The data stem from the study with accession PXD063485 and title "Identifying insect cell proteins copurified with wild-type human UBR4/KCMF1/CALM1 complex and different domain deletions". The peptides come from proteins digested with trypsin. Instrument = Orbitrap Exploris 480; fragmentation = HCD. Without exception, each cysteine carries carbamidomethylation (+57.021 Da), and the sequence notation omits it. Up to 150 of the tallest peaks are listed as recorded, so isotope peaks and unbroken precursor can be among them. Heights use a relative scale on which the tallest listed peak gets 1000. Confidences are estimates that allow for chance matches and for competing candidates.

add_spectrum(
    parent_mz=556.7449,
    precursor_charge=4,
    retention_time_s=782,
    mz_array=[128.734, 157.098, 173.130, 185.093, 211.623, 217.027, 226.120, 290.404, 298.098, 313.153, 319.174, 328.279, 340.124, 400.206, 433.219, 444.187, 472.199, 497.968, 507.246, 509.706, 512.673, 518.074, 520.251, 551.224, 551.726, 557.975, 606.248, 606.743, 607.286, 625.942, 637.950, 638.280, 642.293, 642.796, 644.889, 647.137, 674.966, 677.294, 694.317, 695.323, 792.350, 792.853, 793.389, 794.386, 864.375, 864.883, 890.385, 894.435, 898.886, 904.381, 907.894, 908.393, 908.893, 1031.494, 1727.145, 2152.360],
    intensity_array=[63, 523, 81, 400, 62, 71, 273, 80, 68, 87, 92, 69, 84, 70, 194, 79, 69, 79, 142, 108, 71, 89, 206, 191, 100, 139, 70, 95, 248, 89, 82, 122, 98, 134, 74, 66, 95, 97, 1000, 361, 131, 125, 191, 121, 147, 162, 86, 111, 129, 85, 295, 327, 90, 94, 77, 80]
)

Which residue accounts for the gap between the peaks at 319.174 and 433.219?
A gap of 114.045 fits asparagine (N), residue mass 114.043.

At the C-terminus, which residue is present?
It is arginine (R).

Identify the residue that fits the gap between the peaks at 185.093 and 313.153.
Gap of 128.060 observed, consistent with residue mass 128.059 for glutamine (Q).

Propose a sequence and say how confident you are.
SPQPSGSGQDHDHTVSSSNSGR (confidence 99%)

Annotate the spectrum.
157.098 is a2 | 185.093 is b2 | 226.120 is internal PQ | 313.153 is b3 | 319.174 is y3 | 433.219 is y4 | 444.187 is b13+++ | 507.246 is y10-H2O++ | 520.251 is y5 | 607.286 is y6 | 637.950 is y19+++ | 638.280 is y19+++ 13C | 642.293 is y12++ | 642.796 is y12++ 13C | 677.294 is y7-NH3 | 694.317 is y7 | 695.323 is y7 13C | 792.350 is y15++ | 792.853 is y15++ 13C | 793.389 is y8 | 794.386 is y8 13C | 864.375 is y17++ | 864.883 is y17++ 13C | 894.435 is y9 | 898.886 is y18-H2O++ | 907.894 is y18++ | 908.393 is y18++ 13C | 908.893 is y18++ 13C2 | 1031.494 is y10